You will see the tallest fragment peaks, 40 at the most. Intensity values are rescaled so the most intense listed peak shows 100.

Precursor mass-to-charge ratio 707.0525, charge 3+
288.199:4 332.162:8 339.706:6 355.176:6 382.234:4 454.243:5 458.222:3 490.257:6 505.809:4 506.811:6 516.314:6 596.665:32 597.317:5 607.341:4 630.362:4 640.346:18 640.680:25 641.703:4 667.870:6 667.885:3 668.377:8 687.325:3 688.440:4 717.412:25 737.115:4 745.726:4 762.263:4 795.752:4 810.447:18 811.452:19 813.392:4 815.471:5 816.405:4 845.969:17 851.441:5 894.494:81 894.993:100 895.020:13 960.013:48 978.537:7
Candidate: TVMPAWVIDKYGKNEVLR - 0.99
Modifications: none
Formula: C97H155N25O26S
Error: +2.9 ppm
Matched intensity: 79%
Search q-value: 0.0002
Species: Mus musculus
Order taken from the database: T1-V2, I8-K10, G12-K13, E15-V16, L17-R18
Annotation:
288.199  y2
332.162  b3
355.176  PAW internal
454.243  PAWV internal
516.314  y4
596.665  y15+++
630.362  y5
640.346  y16+++
640.680  y16+++ 13C
667.870  y11++
668.377  y11++ 13C
717.412  y12++
810.447  y13++
815.471  y7
845.969  y14++
894.494  y15++
894.993  y15++ 13C
960.013  y16++
978.537  y8

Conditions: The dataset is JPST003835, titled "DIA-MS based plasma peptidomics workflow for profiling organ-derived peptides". Sample species: Mus musculus. Sample conditions: material: kidney; extract: endogenous peptide extract. Proteolytic digestion was not part of the sample preparation. Mass spectrometer: timsTOF HT.